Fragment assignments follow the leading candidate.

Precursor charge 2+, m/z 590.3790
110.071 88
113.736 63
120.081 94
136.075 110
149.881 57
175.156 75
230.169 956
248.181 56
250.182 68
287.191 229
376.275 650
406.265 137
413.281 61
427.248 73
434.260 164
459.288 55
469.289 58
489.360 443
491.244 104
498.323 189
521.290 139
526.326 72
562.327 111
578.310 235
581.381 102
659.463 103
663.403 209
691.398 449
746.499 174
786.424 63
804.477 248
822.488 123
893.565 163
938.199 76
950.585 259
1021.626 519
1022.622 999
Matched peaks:
120.081 → imm. F
230.169 → intact tag
287.191 → b1
376.275 → y1
406.265 → a2
434.260 → b2
489.360 → y2
521.290 → b3
578.310 → b4
581.381 → p-H2O 2+
659.463 → y4
663.403 → a5
691.398 → b5
746.499 → y5
804.477 → b6
893.565 → y6
Proposed sequence: (+229.16)-GFSGILK(+229.16)
Certainty: firm
PTMs: a TMT 6/10/11-plex tag on the N-terminus and a TMT 6/10/11-plex tag on K7; Elemental formula: C50[13C]8H96N10[15N]2O13; Explained intensity: 58%; Cleavages seen: 6 of 6; Protein's organism: Gallus gallus; Residues the ladder does not order: none

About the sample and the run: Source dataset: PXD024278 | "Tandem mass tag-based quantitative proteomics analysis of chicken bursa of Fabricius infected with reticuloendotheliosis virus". This sample is of Gallus gallus origin. Experimental condition: strain: specific-pathogen-free chicken; material: bursa of Fabricius; fraction: 5. Enzyme used for proteolysis: trypsin. For these measurements the instrument was Q Exactive Plus and fragmentation was done by HCD.